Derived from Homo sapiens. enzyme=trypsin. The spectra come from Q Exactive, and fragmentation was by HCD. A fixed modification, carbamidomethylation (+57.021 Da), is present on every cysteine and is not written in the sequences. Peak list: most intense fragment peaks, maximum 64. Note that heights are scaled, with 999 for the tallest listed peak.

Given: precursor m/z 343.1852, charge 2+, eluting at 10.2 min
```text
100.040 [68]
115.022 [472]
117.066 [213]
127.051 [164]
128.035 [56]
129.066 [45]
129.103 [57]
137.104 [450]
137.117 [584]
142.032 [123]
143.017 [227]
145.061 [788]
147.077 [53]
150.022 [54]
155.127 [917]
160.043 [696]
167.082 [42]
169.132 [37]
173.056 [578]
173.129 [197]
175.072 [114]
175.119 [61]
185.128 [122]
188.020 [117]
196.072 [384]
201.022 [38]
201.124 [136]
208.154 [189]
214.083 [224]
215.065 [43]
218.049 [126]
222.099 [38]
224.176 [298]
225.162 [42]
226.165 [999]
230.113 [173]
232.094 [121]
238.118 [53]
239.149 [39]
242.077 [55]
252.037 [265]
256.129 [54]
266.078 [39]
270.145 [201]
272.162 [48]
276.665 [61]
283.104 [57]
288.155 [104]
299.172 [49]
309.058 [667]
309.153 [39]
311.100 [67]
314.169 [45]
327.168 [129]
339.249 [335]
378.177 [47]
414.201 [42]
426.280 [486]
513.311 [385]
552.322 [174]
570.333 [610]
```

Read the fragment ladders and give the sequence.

For the precursor at m/z 343.1852 in charge state 2+, the neutral mass is 684.356 Da.

y ions read from the C-terminal end; the starting point is water plus a proton (19.018):
y1 155.127: +136.109 = K(+8.01)
y2 226.165: +71.038 = A
y4 426.280: +200.115 = tentatively L/I + S, or T + V, order unknown
y5 513.311: +87.031 = S
y6 570.333: +57.022 = G
The whole peptide (MH+) lies 115.03 above the last y ion, matching D

So far the sequence reads DGS[200.115]AK[Label:13C(6)15N(2)], with masses in place of the unread parts.

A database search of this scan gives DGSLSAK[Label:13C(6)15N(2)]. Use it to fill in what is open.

The gap of 200.115 is LS, calculated 200.116.
The peptide's calculated mass is 684.353 Da.

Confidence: fairly high, 95%
Ion assignments: y1-H2O = 137.12 | a2 = 145.06 | y1 = 155.13 | b2 = 173.06 | y2-H2O = 208.15 | y2 = 226.17 | a3 = 232.09 | b3-H2O = 242.08 | SLS-H2O internal = 270.15 | LSA internal = 272.16 | y6-H2O²⁺ = 276.67 | SLS internal = 288.16 | y4 = 426.28 | y5 = 513.31 | y6-H2O = 552.32 | y6 = 570.33